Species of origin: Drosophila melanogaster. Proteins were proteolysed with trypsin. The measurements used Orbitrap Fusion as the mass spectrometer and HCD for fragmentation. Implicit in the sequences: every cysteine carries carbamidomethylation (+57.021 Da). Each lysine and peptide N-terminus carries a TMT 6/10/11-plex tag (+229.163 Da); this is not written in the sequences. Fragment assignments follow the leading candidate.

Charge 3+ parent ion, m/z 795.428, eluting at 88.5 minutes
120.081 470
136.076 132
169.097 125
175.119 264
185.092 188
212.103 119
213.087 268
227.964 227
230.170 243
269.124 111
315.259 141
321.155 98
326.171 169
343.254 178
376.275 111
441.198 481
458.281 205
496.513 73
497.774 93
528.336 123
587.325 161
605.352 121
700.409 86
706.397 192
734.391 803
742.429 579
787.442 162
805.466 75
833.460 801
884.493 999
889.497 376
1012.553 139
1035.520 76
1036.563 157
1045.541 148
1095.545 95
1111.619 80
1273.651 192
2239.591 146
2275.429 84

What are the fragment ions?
[(120.081, "immonium F"), (175.119, "y1"), (185.092, "int(PS)"), (213.087, "int(PD)"), (230.170, "whole tag"), (315.259, "a1"), (326.171, "int(EVP)"), (343.254, "b1"), (441.198, "int(EVPD)"), (458.281, "b2"), (497.774, "y9-H2O++"), (587.325, "y5"), (605.352, "b3"), (700.409, "y6"), (706.397, "a4"), (734.391, "b4"), (787.442, "y7"), (805.466, "a5"), (833.460, "b5"), (884.493, "y8"), (1012.553, "y9"), (1045.541, "b7"), (1111.619, "y10"), (1273.651, "b9")]

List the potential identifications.
IDFEVPDLDVQPSLGNQLR - 99%

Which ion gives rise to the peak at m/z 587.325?
Ion: y5. m/z: 587.325. Corresponds to the last 5 residues (GNQLR), charge 1+.

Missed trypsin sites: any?
Zero.

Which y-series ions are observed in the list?
y1, y5, y6, y7, y8, y9 and y10.